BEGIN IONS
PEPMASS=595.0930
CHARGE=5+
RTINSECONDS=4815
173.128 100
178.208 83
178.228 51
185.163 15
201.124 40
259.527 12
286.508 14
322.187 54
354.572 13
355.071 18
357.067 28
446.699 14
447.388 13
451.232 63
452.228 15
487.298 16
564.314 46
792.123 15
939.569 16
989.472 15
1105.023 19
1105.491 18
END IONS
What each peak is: 322.19: y2, 451.23: y3, 564.31: y4, 201.12: b2, 989.47: b16-NH3 2+, 173.13: a2
Best candidate: SLTNDWEDHLAVK[+114.0429]HFSVEGQLEFR (confidence 60%)
Measured neutral mass: 2970.429 Da

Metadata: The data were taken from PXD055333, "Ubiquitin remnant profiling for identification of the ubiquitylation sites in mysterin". The sample material stems from Homo sapiens. Recorded for this sample: strain: HEK293T; material: cells; genotype: mysterin wild type overexpression; extract: K-ε-GG ubiquitin remnant peptide enrichment. The protease here was trypsin. MS/MS on Orbitrap Fusion Lumos, fragmentation by HCD.